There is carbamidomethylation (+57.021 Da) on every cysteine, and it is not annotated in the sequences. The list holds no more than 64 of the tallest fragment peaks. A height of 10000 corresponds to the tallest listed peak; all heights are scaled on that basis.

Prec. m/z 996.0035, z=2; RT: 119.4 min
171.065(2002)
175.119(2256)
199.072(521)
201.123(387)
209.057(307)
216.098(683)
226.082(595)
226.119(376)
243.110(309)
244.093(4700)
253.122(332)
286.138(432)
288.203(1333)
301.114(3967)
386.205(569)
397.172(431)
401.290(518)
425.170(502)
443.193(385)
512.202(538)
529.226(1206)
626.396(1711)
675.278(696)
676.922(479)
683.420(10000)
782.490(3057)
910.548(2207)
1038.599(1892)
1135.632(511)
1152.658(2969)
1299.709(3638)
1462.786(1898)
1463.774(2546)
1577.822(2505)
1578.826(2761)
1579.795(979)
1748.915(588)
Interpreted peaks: [(175.119, "y1"), (288.203, "y2"), (401.290, "y3"), (626.396, "y5"), (683.420, "y6"), (782.490, "y7"), (910.548, "y8"), (1038.599, "y9"), (1152.658, "y10"), (1299.709, "y11"), (1462.786, "y12"), (1577.822, "y13"), (244.093, "b2"), (301.114, "b3"), (529.226, "b5"), (1135.632, "y10-NH3"), (226.082, "b2-H2O"), (397.172, "b4-NH3"), (512.202, "b5-NH3"), (216.098, "a2"), (226.119, "int. PQ"), (243.110, "int. NQ"), (286.138, "int. GLD"), (1578.826, "y13 13C")]
First choice: NEGLDYFNQQVGPQILR - secure
PTMs: none; Calculated monoisotopic mass: 1989.9908 Da; Backbone bonds with an ion: 14 of 16; Order taken from the database: N1-E2, P13-Q14

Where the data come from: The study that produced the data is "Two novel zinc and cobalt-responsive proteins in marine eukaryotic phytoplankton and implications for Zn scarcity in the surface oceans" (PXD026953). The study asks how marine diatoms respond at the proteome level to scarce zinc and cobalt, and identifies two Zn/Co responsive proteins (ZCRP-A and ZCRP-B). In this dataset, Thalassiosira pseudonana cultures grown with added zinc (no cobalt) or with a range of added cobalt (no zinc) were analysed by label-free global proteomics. Sample details: organism: Thalassiosira pseudonana; strain: CCMP1335; material: whole cells; treatment: cobalt added (no zinc); time: log phase; medium: EDTA-buffered trace metal seawater medium. Digest: trypsin. Instrument used: Q Exactive.